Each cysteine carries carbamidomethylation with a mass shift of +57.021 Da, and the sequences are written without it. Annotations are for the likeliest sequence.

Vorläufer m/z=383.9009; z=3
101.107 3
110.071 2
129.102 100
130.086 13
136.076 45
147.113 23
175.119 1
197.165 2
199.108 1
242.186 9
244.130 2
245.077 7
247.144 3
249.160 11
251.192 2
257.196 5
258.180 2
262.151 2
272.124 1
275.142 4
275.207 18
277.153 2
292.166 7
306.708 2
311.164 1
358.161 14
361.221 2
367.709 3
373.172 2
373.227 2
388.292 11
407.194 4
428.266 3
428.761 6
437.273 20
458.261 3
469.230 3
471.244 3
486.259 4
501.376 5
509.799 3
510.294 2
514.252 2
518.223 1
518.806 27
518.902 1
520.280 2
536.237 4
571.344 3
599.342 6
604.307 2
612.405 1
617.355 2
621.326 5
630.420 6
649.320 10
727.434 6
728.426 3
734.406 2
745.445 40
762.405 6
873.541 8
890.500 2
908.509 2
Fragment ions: {"y1": 147.113, "y2": 275.207, "y3": 388.292, "y4": 501.376, "y4(2+)": 251.192, "y5": 630.420, "y6": 745.445, "y6(2+)": 373.227, "y7": 873.541, "y7(2+)": 437.273, "y8(2+)": 518.806, "b2": 277.153, "b4": 520.280, "b5": 649.320, "b6": 762.405, "y1-H2O": 129.102, "y1-NH3": 130.086, "y2-H2O": 257.196, "y2-NH3": 258.180, "y5-H2O": 612.405, "y5-H2O(2+)": 306.708, "y6-H2O": 727.434, "y6-NH3": 728.426, "y7-H2O(2+)": 428.266, "y7-NH3(2+)": 428.761, "y8-H2O(2+)": 509.799, "y8-NH3(2+)": 510.294, "a2": 249.160, "a5": 621.326, "a6": 734.406, "internal-IK": 242.186, "internal-KD": 244.130, "internal-DE": 245.077, "internal-YK": 292.166, "internal-DEI": 358.161, "internal-KDE": 373.172, "internal-YKD": 407.194, "internal-DEII": 471.244, "internal-KDEI": 486.259, "internal-YKDE": 536.237, "immonium K": 101.107, "immonium Y": 136.076}
Best hit: LYKDEIIKK (0.99)
Molecular formula: C54H92N12O15
Intensity explained: 90%
Bond coverage: 8 of 8
Source protein: Dihydrolipoyllysine-residue succinyltransferase component of 2-oxoglutarate dehydrogenase complex, mitochondrial (KGD2, P19262)
Residues: 278-286
Taxon: Saccharomyces cerevisiae
Residues whose order the peaks leave open: none

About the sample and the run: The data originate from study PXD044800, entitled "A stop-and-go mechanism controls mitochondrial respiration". The sample comes from Saccharomyces cerevisiae. The sample: material: mitochondria. Cleavage enzyme: trypsin. Instrument of acquisition: Orbitrap Exploris 480.